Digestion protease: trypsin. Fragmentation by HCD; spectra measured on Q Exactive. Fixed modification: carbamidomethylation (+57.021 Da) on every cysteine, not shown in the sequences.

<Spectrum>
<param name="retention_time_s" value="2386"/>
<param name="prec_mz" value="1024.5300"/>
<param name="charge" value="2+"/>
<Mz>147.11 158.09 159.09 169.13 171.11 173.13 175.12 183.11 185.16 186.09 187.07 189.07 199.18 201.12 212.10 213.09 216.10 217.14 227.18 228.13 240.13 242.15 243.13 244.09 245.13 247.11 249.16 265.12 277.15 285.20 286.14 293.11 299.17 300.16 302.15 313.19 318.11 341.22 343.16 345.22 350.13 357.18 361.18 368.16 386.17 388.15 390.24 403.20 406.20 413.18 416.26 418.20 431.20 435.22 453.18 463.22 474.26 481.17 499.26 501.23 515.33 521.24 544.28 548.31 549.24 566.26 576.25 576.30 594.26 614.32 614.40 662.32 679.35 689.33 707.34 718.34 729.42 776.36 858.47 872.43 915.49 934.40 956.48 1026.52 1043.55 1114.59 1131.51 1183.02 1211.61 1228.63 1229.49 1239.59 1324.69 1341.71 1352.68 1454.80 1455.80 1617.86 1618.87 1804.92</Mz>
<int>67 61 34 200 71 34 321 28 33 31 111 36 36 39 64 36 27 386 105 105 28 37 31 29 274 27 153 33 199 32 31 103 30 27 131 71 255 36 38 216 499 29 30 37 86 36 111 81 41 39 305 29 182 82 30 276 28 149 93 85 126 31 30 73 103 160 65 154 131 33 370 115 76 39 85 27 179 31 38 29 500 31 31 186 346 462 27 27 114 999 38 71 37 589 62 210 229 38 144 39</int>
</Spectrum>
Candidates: none found
Observed mass: 2047.045 Da